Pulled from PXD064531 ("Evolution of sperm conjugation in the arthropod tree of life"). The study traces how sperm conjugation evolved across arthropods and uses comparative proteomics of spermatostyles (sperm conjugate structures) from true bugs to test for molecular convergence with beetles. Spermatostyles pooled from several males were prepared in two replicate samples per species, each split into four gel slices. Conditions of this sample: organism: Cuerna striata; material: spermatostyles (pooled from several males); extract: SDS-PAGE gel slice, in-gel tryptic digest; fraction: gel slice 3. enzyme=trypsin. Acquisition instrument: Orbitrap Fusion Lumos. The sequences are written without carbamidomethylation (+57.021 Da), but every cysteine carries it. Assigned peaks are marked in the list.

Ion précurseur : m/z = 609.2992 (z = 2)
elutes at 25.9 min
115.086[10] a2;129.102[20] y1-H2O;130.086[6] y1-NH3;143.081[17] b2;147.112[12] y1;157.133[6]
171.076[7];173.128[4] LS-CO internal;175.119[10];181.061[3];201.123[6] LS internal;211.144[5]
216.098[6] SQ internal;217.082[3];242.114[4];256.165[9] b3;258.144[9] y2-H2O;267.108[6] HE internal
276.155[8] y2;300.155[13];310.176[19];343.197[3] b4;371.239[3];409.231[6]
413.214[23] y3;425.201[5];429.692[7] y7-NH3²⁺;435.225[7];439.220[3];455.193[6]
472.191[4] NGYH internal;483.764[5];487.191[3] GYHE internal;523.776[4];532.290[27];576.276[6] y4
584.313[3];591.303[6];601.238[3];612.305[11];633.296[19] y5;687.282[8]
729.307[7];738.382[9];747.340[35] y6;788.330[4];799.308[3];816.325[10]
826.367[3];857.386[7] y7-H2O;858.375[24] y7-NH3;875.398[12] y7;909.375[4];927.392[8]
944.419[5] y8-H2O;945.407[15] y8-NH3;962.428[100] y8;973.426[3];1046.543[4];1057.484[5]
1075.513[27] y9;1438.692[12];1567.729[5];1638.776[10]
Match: AALSQNGYHEK
Estimated probability: 99%
Other contenders: -
Mods: none | Chemical formula: C52H80N16O18 | Monoisotopic mass: 1216.5836 Da | Precursor error: +0.2 ppm | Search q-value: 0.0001 | From protein: LIM zinc-binding domain-containing protein (g.16566, A0A1B6FL25) | Position in protein: 106-116 | Neutral mass: 1216.584 Da | Order not shown by the fragments: none